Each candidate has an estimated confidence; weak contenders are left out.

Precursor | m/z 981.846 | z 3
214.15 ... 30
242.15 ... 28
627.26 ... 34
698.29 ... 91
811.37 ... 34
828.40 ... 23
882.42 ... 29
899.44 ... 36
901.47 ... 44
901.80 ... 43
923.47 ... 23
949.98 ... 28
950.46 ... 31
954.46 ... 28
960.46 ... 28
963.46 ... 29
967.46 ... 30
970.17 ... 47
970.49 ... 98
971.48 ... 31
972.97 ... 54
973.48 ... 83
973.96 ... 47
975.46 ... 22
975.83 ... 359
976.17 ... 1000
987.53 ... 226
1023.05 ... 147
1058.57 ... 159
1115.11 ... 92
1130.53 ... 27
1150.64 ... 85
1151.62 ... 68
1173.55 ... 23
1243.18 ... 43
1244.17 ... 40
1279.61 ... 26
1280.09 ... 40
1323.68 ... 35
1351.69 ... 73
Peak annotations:
mz,ion
987.53,y19²⁺
1023.05,y20²⁺ +A
1058.57,y21²⁺ +A
1115.11,y22²⁺ +L
1150.64,y23²⁺ +A
1243.18,y25²⁺ +GQ
1351.69,y27²⁺ +GC[Carbamidomethyl]
242.15,b2 +QL
828.40,b8
899.44,b9 +A
970.49,b10 +A
901.47,y17-H2O²⁺
627.26,b6-NH3
698.29,b7-NH3
811.37,b8-NH3
882.42,b9-NH3
214.15,a2
975.83,p-H2O³⁺
976.17,p-NH3³⁺
Putative IDs:
1) QLGC[Carbamidomethyl]GQALAAPGEAHFGPGRGPILLDNVK 0.90
Mods: carbamidomethylation on C4
Monoisotopic mass: 2942.5185 Da

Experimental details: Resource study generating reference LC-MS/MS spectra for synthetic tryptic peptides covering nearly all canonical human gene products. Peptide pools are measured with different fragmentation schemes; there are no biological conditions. Sample details: run type: standard. Fragmentation technique: HCD. Sample: chemically synthesised peptides.